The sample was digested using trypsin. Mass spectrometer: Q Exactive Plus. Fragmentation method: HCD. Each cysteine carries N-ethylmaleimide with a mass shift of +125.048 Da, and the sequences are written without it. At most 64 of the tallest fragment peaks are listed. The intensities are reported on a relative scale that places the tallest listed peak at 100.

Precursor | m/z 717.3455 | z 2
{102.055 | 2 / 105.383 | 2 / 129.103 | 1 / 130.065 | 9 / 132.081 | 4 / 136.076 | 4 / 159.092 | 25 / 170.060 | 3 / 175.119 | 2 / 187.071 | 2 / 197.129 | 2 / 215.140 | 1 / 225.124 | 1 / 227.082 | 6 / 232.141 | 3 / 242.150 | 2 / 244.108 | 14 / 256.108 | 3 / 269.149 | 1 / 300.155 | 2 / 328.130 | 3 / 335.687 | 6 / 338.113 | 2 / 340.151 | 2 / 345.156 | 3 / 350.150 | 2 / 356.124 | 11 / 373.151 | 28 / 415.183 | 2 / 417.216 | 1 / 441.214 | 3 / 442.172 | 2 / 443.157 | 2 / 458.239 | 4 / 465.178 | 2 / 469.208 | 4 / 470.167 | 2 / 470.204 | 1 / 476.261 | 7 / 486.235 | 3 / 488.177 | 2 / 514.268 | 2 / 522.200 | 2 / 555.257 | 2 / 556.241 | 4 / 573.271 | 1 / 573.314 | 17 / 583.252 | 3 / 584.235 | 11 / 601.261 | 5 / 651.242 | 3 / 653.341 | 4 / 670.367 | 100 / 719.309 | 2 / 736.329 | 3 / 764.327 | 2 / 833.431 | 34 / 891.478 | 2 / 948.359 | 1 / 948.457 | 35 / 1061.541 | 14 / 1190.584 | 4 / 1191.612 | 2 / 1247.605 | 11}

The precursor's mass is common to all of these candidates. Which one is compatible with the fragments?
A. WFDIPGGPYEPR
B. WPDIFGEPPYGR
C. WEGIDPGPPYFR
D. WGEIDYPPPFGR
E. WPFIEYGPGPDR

Answer: D, WGEIDYPPPFGR.

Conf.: 99%
What each peak is: 175.119 is y1, 232.141 is y2, 476.261 is y4, 573.314 is y5, 670.367 is y6, 335.687 is y6^2+, 833.431 is y7, 417.216 is y7^2+, 948.457 is y8, 1061.541 is y9, 1190.584 is y10, 1247.605 is y11, 244.108 is b2, 373.151 is b3, 486.235 is b4, 601.261 is b5, 764.327 is b6, 653.341 is y6-NH3, 583.252 is b5-H2O, 345.156 is a3, 458.239 is a4, 573.271 is a5, 736.329 is a6, 187.071 is internal GE, 300.155 is internal GEI, 415.183 is internal GEID, 102.055 is immonium E, 136.076 is immonium Y, 159.092 is immonium W